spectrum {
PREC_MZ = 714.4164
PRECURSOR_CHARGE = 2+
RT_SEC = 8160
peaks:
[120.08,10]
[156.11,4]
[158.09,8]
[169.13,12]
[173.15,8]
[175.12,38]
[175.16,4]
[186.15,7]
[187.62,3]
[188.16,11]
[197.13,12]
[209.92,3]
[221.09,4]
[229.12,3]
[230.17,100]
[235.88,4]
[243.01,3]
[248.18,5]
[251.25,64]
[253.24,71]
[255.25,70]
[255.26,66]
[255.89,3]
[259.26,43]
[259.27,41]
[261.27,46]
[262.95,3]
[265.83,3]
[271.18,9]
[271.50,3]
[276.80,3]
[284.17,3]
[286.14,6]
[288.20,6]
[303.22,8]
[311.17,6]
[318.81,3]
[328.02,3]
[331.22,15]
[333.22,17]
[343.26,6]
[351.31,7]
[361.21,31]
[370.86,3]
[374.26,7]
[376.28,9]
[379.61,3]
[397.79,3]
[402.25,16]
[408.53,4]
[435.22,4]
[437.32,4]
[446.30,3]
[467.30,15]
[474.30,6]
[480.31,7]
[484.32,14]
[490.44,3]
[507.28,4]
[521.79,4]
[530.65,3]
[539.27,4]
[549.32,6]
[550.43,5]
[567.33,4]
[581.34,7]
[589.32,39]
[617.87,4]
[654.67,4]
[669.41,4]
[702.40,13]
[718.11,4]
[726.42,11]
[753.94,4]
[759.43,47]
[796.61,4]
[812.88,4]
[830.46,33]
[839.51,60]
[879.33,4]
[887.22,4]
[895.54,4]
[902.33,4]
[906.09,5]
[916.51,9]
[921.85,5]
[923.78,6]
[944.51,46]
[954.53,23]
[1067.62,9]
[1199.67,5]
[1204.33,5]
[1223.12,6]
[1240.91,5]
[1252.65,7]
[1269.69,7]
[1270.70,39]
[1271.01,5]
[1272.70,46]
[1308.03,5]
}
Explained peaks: y1 = 175.12; y2 = 288.20; y4 = 484.32; y6 = 669.41; y7 = 726.42; y8 = 839.51; y9 = 954.53; y10 = 1067.62; b1 = 361.21; b2 = 474.30; b3 = 589.32; b4 = 702.40; b5 = 759.43; b6 = 830.46; b7 = 944.51; y1-17 = 158.09; y2-17 = 271.18; y4-17 = 467.30; y5-17 = 581.34; a1 = 333.22; a2 = 446.30; a7 = 916.51; int(DLG) = 286.14; int(NPV) = 311.17; whole tag = 230.17
Candidate peptides:
- [TMT6plex]-MIDLGANPVLR	near certain
Precursor mass error: +0.9 ppm
Intensity explained: 40%
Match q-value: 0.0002
From protein: CDP-diacylglycerol--inositol 3-phosphatidyltransferase (MGAL_10B083059, A0A8B6DHL3)
Protein positions: 121-131
Order taken from the database: P8-V9

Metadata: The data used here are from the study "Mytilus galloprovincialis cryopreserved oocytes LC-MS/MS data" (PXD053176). The sample was prepared from Mytilus galloprovincialis. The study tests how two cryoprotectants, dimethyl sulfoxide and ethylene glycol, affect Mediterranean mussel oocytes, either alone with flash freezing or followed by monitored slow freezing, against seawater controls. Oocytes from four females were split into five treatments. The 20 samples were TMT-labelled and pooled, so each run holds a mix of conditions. Peptides were generated by digestion with trypsin. The instrument used was LTQ Orbitrap Elite.